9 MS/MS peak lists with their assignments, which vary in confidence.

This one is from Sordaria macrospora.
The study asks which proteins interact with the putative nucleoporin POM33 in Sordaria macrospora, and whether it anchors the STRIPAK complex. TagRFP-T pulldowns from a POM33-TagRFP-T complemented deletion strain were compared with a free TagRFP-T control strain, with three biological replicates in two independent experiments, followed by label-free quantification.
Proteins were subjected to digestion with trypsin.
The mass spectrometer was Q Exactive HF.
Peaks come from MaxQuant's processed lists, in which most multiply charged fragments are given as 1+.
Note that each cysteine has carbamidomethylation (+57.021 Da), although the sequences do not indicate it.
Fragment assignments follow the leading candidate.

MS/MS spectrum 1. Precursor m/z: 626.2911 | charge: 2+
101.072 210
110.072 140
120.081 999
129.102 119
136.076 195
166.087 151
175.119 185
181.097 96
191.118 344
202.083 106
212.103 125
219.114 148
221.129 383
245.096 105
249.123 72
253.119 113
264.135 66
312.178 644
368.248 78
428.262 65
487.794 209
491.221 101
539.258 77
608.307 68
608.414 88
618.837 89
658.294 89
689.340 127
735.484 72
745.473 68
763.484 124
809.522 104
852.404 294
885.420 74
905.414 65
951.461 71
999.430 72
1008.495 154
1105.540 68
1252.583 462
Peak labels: imm. F 120.08, a2 191.12, imm. Q 101.07, y1 166.09, b2 219.11, imm. H 110.07, y2 253.12, b6 658.29, b8 885.42, y8 905.41
Possible peptides:
#1 FAQSSHVQNSF, probability 90%
Calculated monoisotopic mass: 1250.5680 Da
Explained intensity: 34%
Bonds covered: 6 of 10
Cleavage: one end was not made by the enzyme

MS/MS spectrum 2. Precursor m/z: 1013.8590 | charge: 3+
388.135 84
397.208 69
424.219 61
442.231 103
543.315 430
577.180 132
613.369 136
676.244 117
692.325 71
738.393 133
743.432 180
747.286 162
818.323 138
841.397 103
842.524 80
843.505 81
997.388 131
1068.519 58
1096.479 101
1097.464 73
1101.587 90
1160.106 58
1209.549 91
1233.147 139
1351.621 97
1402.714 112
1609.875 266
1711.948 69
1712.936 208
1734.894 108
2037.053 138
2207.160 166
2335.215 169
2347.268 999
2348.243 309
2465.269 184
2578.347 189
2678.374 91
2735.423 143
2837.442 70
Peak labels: y23 2347.27, y16 1609.88, y6 613.37, b27-17(2+) 1402.71, b6 692.33, PEIG internal 397.21
Possible peptides:
#1 LSYDNVPSVVFAHPEIGSIGLTEPQAVAK with an M+1 precursor, probability 40%
#2 LSYDN[+0.9840]VPSVVFAHPEIGSIGLTEPQAVAK, probability 10%
A deamidated peptide is hard to tell from a heavier isotope of the unmodified one.

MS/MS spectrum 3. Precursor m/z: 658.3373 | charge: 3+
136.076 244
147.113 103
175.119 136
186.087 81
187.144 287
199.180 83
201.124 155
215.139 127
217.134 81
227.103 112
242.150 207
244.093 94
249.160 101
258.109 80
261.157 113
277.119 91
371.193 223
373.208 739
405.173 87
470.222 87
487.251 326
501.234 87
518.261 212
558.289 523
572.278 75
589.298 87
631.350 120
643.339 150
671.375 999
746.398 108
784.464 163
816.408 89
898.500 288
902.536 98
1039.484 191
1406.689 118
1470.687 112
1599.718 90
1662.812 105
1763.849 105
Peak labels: y6 671.38, y3 373.21, y5 558.29, y4 487.25, y8 898.50, b3 371.19, b4 518.26, b2 242.15, y7 784.46, b5 631.35, PE internal 227.10, y1 147.11, NE internal 244.09, EF internal 277.12, b4-17 501.23, y4-17 470.22, AN internal 186.09, QE internal 258.11
Possible peptides:
#1 IQEFLANEENILANPEK with an M+1 precursor, probability 80%
#2 IQEFLAN[+0.9840]EENILANPEK, probability 10%
A deamidated peptide is hard to tell from a heavier isotope of the unmodified one.

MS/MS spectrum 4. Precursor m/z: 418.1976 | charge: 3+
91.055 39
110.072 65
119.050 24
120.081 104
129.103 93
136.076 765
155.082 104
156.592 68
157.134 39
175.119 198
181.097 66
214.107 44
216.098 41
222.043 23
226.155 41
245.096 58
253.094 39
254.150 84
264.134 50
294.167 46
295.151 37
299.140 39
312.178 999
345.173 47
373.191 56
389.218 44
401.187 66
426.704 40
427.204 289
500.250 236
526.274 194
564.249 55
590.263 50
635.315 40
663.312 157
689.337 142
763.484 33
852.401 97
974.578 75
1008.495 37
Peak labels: none made
Possible peptides: no peptide assigned

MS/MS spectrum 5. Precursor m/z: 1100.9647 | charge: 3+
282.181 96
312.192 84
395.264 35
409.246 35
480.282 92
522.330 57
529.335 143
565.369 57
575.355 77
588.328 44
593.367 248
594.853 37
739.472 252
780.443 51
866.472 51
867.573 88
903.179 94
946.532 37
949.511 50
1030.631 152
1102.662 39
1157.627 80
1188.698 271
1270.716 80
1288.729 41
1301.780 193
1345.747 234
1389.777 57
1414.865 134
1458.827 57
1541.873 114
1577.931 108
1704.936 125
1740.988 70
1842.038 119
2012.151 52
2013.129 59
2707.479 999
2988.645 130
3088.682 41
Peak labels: y25 2707.48, y11 1188.70, y7 739.47, b6 593.37, b14 1345.75, y12 1301.78, y9 1030.63, y5 529.34, y13 1414.87, b17-18 1704.94, y16 1842.04, b16-18 1541.87, y14 1577.93, PLA internal 282.18, PTPLA internal 480.28, y8 867.57, b3 312.19, b13-18 1270.72, b12-18 1157.63, b6-18 575.36, y15 1740.99, b5 522.33, b15 1458.83, y26(2+) 1389.78, a6 565.37, y18 2012.15, b13 1288.73, y11(2+) 594.85, b10 946.53, b4 409.25
Possible peptides:
#1 LPTPLAPGAQQTLGITYYLLSAYKPLPATIK with an M+1 precursor, probability 98%
Calculated monoisotopic mass: 3298.8581 Da
Explained intensity: 88%
Bonds covered: 17 of 30

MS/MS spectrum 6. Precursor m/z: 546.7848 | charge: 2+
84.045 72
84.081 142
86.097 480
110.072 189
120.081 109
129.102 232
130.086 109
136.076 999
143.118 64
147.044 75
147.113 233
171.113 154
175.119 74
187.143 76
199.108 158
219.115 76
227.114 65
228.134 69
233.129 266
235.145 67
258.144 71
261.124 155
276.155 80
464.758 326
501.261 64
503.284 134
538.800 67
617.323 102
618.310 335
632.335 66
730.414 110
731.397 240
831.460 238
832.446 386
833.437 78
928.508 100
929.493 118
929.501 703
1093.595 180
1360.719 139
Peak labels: imm. Y 136.08, imm. L/I 86.10, y7 832.45, y5 618.31, a2 233.13, y6 731.40, y1 147.11, y1-18 129.10, PT internal 199.11, b2 261.12, PT-28 internal 171.11, imm. K-17 84.08, y4 503.28, y8 929.49, y1-17 130.09, y2 276.16, imm. E-18 84.05, y2-18 258.14, NL internal 228.13
Possible peptides:
#1 YPTLN[+0.9840]NLEK, probability 80%
#2 YPTLNNLEK with an M+1 precursor, probability 15%
A deamidated peptide is hard to tell from a heavier isotope of the unmodified one.

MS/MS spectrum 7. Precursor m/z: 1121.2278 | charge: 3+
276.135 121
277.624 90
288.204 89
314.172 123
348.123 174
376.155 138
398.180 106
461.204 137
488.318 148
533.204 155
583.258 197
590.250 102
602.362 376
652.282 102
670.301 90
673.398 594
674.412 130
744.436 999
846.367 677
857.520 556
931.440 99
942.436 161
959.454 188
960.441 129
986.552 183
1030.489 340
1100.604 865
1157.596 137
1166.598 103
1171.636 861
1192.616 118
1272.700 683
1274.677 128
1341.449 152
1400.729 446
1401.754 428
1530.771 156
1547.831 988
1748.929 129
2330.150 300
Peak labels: y7 744.44, y14 1547.83, y10 1100.60, y11 1171.64, y12 1272.70, b8 846.37, y6 673.40, y8 857.52, y13 1400.73, y5 602.36, b10 1030.49, y21 2330.15, PNWGQ internal 583.26, b9 959.45, y9 986.55, M[+15.9949]EA internal 348.12, b9-17 942.44, y14-17 1530.77, y4 488.32, VM[+15.9949]E internal 376.16, b4 461.20, b3 314.17, FQ internal 276.14, y22-17(2+) 1192.62, PNW internal 398.18, b5 590.25, y2 288.20
Possible peptides:
#1 DVVM[+15.9949]EANALAPNWGQSIFQTANEIAANTVLR with an M+2 precursor, probability 85%
#2 DVVM[+15.9949]EANALAPN[+0.9840]WGQSIFQTANEIAANTVLR with an M+1 precursor, probability 10%
A deamidated peptide is hard to tell from a heavier isotope of the unmodified one.
Calculated monoisotopic mass: 3358.6616 Da
Explained intensity: 84%
Bonds covered: 18 of 30

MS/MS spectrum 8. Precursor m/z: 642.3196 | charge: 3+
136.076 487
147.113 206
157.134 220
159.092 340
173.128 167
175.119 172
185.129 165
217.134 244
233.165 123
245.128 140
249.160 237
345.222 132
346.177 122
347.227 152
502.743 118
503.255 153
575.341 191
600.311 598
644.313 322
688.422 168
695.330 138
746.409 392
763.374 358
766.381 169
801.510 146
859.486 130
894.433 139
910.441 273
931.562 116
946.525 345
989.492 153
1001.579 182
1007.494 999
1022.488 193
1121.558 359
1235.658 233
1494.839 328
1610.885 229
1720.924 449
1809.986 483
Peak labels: y7 746.41, y9 946.53, imm. W 159.09, y1 147.11, y8 859.49
Possible peptides:
#1 SSWQQTCVSINDSLVAK with an M+2 precursor, probability 80%

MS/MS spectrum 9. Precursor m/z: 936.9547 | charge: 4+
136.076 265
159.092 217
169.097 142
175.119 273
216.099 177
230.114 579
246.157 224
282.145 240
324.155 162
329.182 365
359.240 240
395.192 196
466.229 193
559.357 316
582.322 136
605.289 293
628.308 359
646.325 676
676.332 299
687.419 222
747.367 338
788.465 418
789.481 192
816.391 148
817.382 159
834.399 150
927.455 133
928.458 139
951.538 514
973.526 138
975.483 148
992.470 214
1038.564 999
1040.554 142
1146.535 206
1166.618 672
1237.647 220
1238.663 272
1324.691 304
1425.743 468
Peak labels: y9 1038.56, b6 646.33, y10 1166.62, b2 230.11, y8 951.54, y13 1425.74, y7 788.47, b3 329.18, b6-18 628.31, y5 559.36, y12 1324.69, y1 175.12, imm. Y 136.08, y3 359.24, PPS internal 282.15, y2 246.16, y6 687.42, y11 1237.65, PPEA internal 395.19, PPEAA internal 466.23, SQ internal 216.10, PPE internal 324.16, b9+i 928.46, b9 927.46
Possible peptides:
#1 TQVLGM[+15.9949]PPSPPEAASASYGASSSQTSAQSYTQSLLAR with an M+2 precursor, probability 90%
Calculated monoisotopic mass: 3741.7792 Da
Explained intensity: 72%
Bonds covered: 16 of 36